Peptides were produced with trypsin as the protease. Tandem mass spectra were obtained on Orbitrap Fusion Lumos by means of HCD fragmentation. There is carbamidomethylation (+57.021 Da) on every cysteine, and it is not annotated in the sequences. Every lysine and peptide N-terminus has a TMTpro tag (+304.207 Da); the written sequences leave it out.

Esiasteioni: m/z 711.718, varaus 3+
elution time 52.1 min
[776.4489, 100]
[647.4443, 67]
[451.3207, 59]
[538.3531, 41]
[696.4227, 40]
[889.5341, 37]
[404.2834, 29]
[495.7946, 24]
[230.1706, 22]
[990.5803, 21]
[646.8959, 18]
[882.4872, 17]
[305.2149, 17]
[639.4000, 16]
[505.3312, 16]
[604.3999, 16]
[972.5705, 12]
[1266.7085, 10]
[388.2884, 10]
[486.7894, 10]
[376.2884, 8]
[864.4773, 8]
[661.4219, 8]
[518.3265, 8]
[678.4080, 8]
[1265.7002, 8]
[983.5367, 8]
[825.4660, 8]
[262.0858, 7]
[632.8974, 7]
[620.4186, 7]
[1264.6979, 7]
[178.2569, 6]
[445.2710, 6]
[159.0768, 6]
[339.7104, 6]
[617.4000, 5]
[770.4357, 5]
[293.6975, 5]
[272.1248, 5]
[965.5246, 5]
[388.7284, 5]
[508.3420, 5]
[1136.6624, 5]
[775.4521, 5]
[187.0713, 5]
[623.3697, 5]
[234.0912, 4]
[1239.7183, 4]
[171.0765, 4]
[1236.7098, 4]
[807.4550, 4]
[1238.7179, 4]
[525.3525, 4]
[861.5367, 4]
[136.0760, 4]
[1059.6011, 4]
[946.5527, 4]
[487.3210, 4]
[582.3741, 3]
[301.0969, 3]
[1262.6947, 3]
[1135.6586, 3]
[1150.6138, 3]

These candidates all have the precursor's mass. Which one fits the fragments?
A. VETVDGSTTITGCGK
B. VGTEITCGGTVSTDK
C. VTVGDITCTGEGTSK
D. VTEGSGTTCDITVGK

Choice C (VTVGDITCTGEGTSK).

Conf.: 0.99
Explained peaks:
| m/z | ion |
|---|---|
| 451.32 | y1 |
| 538.35 | y2 |
| 639.40 | y3 |
| 696.42 | y4 |
| 825.47 | y5 |
| 882.49 | y6 |
| 983.54 | y7 |
| 404.28 | b1 |
| 505.33 | b2 |
| 604.40 | b3 |
| 661.42 | b4 |
| 776.45 | b5 |
| 889.53 | b6 |
| 990.58 | b7 |
| 1150.61 | b8 |
| 678.41 | y4-18 |
| 339.71 | y4-18^2+ |
| 807.46 | y5-18 |
| 864.48 | y6-18 |
| 965.52 | y7-18 |
| 487.32 | b2-18 |
| 972.57 | b7-18 |
| 376.29 | a1 |
| 861.54 | a6 |
| 159.08 | int TG |
| 187.07 | int GE |
| 234.09 | int TC-28 |
| 262.09 | int TC |
| 272.12 | int VGD |
| 305.21 | cleaved tag |